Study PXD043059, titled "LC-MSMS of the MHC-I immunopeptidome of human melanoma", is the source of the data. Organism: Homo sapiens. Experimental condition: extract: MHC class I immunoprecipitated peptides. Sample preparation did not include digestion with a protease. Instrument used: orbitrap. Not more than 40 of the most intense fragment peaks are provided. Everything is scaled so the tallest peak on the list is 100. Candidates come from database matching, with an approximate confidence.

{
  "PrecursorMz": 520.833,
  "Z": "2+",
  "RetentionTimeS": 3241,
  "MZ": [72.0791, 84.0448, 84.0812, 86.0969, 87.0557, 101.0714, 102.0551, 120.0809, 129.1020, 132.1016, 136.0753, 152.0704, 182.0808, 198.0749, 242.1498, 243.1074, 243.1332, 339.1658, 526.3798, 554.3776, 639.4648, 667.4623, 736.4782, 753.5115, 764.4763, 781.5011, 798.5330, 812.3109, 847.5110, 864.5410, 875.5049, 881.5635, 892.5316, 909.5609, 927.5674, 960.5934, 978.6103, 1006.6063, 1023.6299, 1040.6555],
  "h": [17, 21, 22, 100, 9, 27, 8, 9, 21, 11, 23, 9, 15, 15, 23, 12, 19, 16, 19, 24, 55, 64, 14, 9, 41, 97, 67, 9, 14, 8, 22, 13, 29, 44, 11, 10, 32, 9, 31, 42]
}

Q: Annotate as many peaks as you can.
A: 86.0969 is L/I immonium, 781.5011 is b7, 667.4623 is b6, 639.4648 is a6, 909.5609 is b8, 1040.6555 is precursor, 764.4763 is b7-17, 892.5316 is b8-17, 101.0714 is Q immonium, 554.3776 is b5, 242.1498 is y2-18, 84.0812 is K-17 immonium, 84.0448 is Q-17 immonium, 526.3798 is a5, 243.1332 is y2-17, 72.0791 is V immonium, 881.5635 is a8, 243.1074 is int. NQ, 132.1016 is y1, 753.5115 is a7, 87.0557 is N immonium

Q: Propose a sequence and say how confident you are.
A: KIRGVINQL
How sure: almost certain

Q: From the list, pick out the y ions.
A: y1.

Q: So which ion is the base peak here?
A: What appears at m/z 86.0969 is L/I immonium, namely the immonium ion of leucine or isoleucine.